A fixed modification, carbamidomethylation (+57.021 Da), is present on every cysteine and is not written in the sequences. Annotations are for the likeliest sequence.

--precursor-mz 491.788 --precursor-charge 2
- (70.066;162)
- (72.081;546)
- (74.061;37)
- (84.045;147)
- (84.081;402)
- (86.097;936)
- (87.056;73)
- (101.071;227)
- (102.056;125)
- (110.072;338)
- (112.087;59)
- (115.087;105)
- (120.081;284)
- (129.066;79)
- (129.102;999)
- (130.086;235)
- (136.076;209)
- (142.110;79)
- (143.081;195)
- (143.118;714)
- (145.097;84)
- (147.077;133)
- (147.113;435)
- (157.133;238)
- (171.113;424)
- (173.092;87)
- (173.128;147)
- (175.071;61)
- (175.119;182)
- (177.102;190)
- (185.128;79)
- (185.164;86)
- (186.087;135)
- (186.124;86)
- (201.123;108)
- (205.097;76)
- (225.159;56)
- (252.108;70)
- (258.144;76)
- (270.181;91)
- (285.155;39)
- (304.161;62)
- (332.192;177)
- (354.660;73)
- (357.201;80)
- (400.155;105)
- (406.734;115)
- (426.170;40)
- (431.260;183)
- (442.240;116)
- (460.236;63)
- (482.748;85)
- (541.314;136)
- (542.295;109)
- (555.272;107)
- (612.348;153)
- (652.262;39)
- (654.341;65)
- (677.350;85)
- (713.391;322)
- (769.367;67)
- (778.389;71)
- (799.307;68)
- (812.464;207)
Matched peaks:
72.081,imm(V)
74.061,imm(T)
84.081,imm(K-NH3)
86.097,imm(L/I)
110.072,imm(H)
129.102,y1-H2O+
130.086,y1-NH3+
143.118,a2+
145.097,int(TA-CO)
147.113,y1+
171.113,b2+
173.092,int(TA)
201.123,y2-NH3+
270.181,b3+
357.201,y7++
406.734,y8++
442.240,y4+
541.314,y5+
612.348,y6+
713.391,y7+
812.464,y8+
Proposed sequence: GIVTAVHSAK
Assignment confidence: high, 99%
Mods: none | Molecular formula: C43H75N13O13 | Monoisotopic mass: 981.5607 Da | Backbone bonds with an ion: 6 of 9 | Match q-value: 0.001 | Precursor neutral mass: 981.561 Da | Stretches of unproven order: G1-I2, H7-A9
Looks chimeric with: SSNHPEM[Oxidation]IQVGQK [z=3] - b2+ 175.071, y3+ 332.192, b4+ 426.170, y4+ 431.260, b7+ 799.307

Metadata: Digestion protease: trypsin.